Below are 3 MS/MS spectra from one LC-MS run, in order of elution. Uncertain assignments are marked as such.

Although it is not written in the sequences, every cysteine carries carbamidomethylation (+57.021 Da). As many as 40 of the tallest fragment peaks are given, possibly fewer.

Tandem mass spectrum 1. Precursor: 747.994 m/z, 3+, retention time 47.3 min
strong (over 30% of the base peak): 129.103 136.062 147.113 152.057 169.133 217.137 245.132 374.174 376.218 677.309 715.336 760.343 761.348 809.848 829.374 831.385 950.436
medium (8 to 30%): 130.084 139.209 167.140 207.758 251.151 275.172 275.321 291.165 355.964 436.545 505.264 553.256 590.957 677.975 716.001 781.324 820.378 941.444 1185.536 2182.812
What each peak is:
217.14 a2
831.39 y9-98
829.37 y18-98(2+)
129.10 y1-18
374.17 b3
677.31 y7
715.34 prec-98(3+)
245.13 b2
760.34 y8-98
147.11 y1
376.22 y4
950.44 y20-98(2+)
1185.54 b12
505.26 y5
275.17 y3
251.15 internal-LH
781.32 y16(2+)
820.38 b17-98(2+)
Top hit: LMELHGEGSSSGKAT[+79.9663]GDETGAK, probability 95%
Backbone bonds with an ion: 9 of 21; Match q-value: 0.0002; Source protein: Small ribosomal subunit protein eS1 (RPS3A, P61247)

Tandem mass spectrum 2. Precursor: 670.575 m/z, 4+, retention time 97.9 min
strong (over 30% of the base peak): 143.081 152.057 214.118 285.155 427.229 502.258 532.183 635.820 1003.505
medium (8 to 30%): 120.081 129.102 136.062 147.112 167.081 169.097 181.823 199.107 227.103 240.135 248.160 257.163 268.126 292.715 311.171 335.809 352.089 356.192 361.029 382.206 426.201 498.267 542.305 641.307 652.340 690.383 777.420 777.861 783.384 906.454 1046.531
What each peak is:
635.82 y12-98(2+)
1003.51 y9
502.26 y9(2+)
143.08 b2
214.12 b3
285.16 b4
427.23 b6
777.42 y7
783.38 b10-18
352.09 internal-PSS[+79.9663]
498.27 b7
690.38 y6
199.11 internal-PT
169.10 internal-AP
240.14 internal-AAP
356.19 b5
227.10 internal-PE
652.34 b9-18
248.16 y2
906.45 y8
257.16 a4
129.10 y1-18
147.11 y1
Top hit: AAAAAAAATMALAAPSS[+79.9663]PTPESPTMLTK, probability 65%; else AAAAAAAATMALAAPSSPT[+79.9663]PESPTMLTK, probability 15%; else anything else, probability 20%
The peaks do not settle the modification site.

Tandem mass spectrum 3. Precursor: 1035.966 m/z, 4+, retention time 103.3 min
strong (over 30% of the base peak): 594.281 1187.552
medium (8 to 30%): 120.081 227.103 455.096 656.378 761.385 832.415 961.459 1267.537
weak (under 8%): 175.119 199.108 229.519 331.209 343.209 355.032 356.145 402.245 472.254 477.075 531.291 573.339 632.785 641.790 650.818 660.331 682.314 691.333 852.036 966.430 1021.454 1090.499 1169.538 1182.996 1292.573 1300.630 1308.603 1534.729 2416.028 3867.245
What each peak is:
1187.55 y11
594.28 y11(2+)
120.08 Imm-F
961.46 y9
761.39 y7
832.42 y8
227.10 internal-PE
175.12 y1
402.25 y4
531.29 b6
356.15 internal-PEE
1300.63 y12
1169.54 y11-18
1090.50 y10
660.33 y6
331.21 y3
573.34 internal-PPPPAL
650.82 y12(2+)
199.11 internal-PE-28
1534.73 y14
Top hit: AAPPPPALT[+79.9663]PDSQTVDSSCKT[+79.9663]PEVSFLPEEATEEAGVR, probability 25%; else AAPPPPALT[+79.9663]PDSQTVDSS[+79.9663]CKTPEVSFLPEEATEEAGVR, probability 10%; else AAPPPPALT[+79.9663]PDSQTVDS[+79.9663]SCKTPEVSFLPEEATEEAGVR, probability 10%; else AAPPPPALT[+79.9663]PDS[+79.9663]QTVDSSCKTPEVSFLPEEATEEAGVR, probability 10%; else anything else, probability 45%
The peaks do not settle the modification site.

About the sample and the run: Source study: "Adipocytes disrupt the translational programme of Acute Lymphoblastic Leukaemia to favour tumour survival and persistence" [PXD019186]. Organism(s): Homo sapiens. Experimental condition: strain: Nalm-6; material: leukaemia cells isolated from co-culture; health: acute lymphoblastic leukaemia; medium: RPMI 1640 with 10% FBS; extract: phosphopeptides (TiO2 enrichment). Protein digestion was performed with trypsin. The peptides were measured on Q Exactive.